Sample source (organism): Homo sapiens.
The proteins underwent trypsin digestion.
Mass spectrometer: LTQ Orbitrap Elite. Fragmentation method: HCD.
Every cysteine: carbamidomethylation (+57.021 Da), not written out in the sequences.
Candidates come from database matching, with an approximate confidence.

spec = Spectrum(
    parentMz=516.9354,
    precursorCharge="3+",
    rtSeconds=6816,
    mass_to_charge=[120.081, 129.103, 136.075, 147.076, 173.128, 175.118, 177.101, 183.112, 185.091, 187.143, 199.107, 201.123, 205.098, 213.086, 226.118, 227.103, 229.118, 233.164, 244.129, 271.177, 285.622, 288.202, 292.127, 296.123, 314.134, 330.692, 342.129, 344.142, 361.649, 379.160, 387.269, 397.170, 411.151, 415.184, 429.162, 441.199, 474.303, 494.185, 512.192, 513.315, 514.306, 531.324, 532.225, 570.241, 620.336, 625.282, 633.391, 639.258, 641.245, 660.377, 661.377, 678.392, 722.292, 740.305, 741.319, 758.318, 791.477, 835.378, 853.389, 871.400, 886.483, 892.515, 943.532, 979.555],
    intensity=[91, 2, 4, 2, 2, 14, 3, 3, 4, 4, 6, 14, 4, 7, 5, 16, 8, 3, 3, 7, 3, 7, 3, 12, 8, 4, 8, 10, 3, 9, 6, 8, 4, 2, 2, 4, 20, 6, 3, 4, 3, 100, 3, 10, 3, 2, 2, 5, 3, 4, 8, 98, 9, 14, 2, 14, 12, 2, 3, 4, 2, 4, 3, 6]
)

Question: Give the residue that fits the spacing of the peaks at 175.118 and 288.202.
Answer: The distance between the peaks is 113.084, which fits the residue mass of leucine or isoleucine (L/I), 113.084.

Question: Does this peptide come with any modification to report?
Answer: Modifications to report: none.

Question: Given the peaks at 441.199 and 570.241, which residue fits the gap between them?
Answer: The spacing comes out at 129.042. That corresponds to glutamate (E), residue mass 129.043.

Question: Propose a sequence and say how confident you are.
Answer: VEDPESTLFGSVIR
Match confidence: 99%
Alternative assignments: none in contention

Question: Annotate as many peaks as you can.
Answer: y1 = 175.118 | y2 = 288.202 | y3 = 387.269 | y4 = 474.303 | y5 = 531.324 | y6 = 678.392 | y7 = 791.477 | y8 = 892.515 | y9 = 979.555 | b2 = 229.118 | b3 = 344.142 | b4 = 441.199 | b5 = 570.241 | b7 = 758.318 | b8 = 871.400 | y2-NH3 = 271.177 | y5-H2O = 513.315 | y6-H2O = 660.377 | y6-H2O(2+) = 330.692 | b6-H2O = 639.258 | b7-H2O = 740.305 | b8-H2O = 853.389 | a2 = 201.123 | internal FG-CO = 177.101 | internal DP-CO = 185.091 | internal PE-CO = 199.107 | internal FG = 205.098 | internal DP = 213.086 | internal GSV-H2O = 226.118 | internal PE = 227.103 | internal GSV = 244.129 | internal FGS = 292.127 | internal PES-H2O = 296.123 | internal PES = 314.134 | internal EDP = 342.129 | internal PEST = 415.184 | internal DPES = 429.162 | immonium F = 120.081

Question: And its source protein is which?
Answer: Complement C1s subcomponent (C1S, P09871), residues 370 to 383.

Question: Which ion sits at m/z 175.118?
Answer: The peak at m/z 175.118 is assigned to y1, which represents the last residue (R), charge 1+.

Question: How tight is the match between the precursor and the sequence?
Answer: The theoretical m/z is 516.9350, which gives an error of +0.8 ppm.

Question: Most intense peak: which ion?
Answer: Ion y5 is the peak at m/z 531.324: the last 5 residues (GSVIR), charge 1+.